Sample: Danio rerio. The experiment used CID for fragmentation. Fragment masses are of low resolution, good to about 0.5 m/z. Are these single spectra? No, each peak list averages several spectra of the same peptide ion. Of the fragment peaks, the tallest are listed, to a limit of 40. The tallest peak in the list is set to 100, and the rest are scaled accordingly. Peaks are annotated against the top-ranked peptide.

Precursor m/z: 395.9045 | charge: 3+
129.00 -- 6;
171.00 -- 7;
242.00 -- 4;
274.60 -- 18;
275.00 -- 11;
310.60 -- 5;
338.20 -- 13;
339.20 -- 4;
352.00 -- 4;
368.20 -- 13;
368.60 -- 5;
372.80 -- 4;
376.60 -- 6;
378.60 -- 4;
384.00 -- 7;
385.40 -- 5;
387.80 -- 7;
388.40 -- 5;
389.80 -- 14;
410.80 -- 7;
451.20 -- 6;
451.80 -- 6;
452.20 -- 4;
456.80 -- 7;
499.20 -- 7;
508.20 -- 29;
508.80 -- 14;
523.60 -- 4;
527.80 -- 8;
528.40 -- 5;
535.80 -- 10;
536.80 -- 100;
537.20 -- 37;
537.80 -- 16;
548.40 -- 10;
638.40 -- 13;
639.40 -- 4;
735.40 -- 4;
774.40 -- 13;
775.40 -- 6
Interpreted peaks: y2 +YR at 338.20; y3 +L at 451.20; y4 +P at 548.40; y4²⁺ at 274.60; y6 +PE at 774.40; y6²⁺ at 387.80; y7²⁺ +K at 451.80; y8²⁺ +I at 508.20; y9²⁺ +G at 536.80; b2 +LG at 171.00; b6 at 638.40; b7 +P at 735.40; b7²⁺ at 368.20; y9-H2O²⁺ at 527.80; b6 M+1 at 639.40; y6 M+1 at 775.40
Best candidate: LGIKPEPLYR
How sure: confident, 99%
PTMs: none
Monoisotopic mass: 1184.6917 Da
Cleavages seen: 7 of 9